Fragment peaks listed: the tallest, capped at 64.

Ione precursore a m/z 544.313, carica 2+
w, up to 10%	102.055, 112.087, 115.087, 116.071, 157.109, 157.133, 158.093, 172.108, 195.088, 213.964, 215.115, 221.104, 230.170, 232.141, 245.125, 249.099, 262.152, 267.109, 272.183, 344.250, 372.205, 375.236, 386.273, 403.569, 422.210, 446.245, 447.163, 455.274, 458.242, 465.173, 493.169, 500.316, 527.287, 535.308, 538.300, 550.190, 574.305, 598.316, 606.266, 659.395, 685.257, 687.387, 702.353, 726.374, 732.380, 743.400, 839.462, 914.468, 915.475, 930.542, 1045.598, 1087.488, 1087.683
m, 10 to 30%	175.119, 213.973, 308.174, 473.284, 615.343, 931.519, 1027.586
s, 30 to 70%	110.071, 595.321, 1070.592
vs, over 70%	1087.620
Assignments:
imm. R-NH3 112.087
y1-H2O 157.109
y1-NH3 158.093
y1 175.119
y2-NH3 215.115
tag ion 230.170
y2 232.141
b4^2+ 372.205
b1 386.273
y4-H2O 455.274
y4 473.284
b2 500.316
parent-H2O^2+ 535.308
b3-NH3 598.316
b3 615.343
y6 702.353
b4-NH3 726.374
b4 743.400
b5-NH3 839.462
parent 1087.620
Call: [+229.1629]-RNDQIGR
Assignment confidence: 99%
Modified residues: a TMT 6/10/11-plex tag on the N-terminus
Explained intensity: 42%
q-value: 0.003
Protein: Protein LRATD2 (LRATD2, Q96KN1)
Protein's organism: Homo sapiens
Neutral mass: 1086.611 Da
Residues the ladder does not order: none

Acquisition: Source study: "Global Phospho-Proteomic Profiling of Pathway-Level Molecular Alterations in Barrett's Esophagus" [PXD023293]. Material from Homo sapiens was analysed. Digestion of the proteins employed trypsin. Run on Q Exactive HF-X. Fragments with a clear isotope pattern were recalculated as singly charged ions.